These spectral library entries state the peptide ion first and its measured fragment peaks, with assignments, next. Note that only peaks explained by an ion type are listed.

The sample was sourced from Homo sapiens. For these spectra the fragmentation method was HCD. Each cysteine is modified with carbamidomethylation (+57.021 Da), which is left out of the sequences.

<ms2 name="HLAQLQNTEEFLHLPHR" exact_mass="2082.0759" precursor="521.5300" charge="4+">
<mz_array>110.072 120.081 157.134 158.093 175.120 185.130 188.104 198.088 200.103 203.103 213.088 216.099 223.156 225.627 231.097 235.120 241.083 242.151 251.151 259.092 282.169 304.178 312.179 313.188 322.190 330.191 342.130 360.141 364.235 386.734 388.153 391.221 392.203 398.220 406.161 409.232 422.253 432.236 433.220 450.247 460.272 515.784 524.790 535.338 545.318 546.306 563.332 589.311 639.835 659.376 688.345 691.391 696.854 752.378 772.461 919.531 1048.572</mz_array>
<intensity_array>36 8 2 3 34 2 2 3 2 3 3 7 23 4 4 7 3 5 62 4 3 28 5 5 15 6 2 3 3 2 2 4 6 3 2 100 7 4 2 87 2 3 3 8 2 7 25 3 4 36 4 6 3 2 14 8 5</intensity_array>
<annotation>"imm. H" "imm. F" "internal LA-28" "y1-17" "y1" "internal LA" "internal NT-28" "internal NT-18" "internal AQ" "internal TE-28" "internal TE-18" "internal NT" "a2" "b4^2" "internal TE" "internal PH" "internal EE-18" "internal QL" "b2" "internal EE" "b5^2" "b3-18" "y2" "internal LAQ" "b3" "y5^2" "internal TEE-18" "internal TEE" "internal LHL" "y6^2" "internal EEF-18" "y3-18" "y3-17" "internal FLH" "internal EEF" "y3" "a4" "b4-18" "b4-17" "b4" "y7^2" "y8-18^2" "y8^2" "a5" "b5-18" "b5-17" "b5" "y9^2" "y10^2" "y5" "y11-17^2" "b6" "y11^2" "y12-17^2" "y6" "y7" "y8"</annotation>
</ms2>
Reliability: 99%